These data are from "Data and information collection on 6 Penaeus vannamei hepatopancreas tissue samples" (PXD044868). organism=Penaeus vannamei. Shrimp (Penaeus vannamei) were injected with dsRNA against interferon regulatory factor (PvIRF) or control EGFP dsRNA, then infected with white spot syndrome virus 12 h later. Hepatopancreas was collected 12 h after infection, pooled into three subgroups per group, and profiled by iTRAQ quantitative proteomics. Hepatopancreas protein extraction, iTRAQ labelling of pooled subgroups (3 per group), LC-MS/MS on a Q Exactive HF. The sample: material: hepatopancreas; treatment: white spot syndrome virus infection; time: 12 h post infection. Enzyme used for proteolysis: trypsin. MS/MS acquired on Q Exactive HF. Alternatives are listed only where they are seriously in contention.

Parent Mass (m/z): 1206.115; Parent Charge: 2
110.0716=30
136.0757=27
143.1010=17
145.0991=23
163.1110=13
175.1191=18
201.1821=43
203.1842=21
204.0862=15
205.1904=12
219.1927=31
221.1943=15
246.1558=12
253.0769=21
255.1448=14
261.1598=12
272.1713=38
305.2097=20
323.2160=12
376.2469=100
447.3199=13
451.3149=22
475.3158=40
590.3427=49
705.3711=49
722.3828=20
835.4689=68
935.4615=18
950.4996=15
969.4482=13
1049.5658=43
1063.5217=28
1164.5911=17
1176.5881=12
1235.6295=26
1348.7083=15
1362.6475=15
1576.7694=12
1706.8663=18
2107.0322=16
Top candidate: [iTRAQ8plex]-AVDDTEQIADVDISTYVPR, probability 99%
Modified residues: an iTRAQ 8-plex tag on the N-terminus | Chemical formula: C97[13C]7H167N26[15N]O38 | Theoretical neutral mass: 2410.2171 Da | Backbone bonds with an ion: 14 of 18 | Peptide ends: one end was not made by the enzyme | Residues whose order the peaks leave open: T5-E6, S14-V17
What each peak is:
136.08 Y immonium
175.12 y1+
255.14 y2-NH3+
272.17 y2+
305.21 intact tag
376.25 b1+
447.32 a2+
475.32 b2+
590.34 b3+
705.37 b4+
722.38 y6+
835.47 y7+
935.46 b6+
950.50 y8+
1049.57 y9+
1063.52 b7+
1164.59 y10+
1176.59 b8+
1235.63 y11+
1348.71 y12+
1362.65 b10+
1576.77 b12+
1706.87 y15+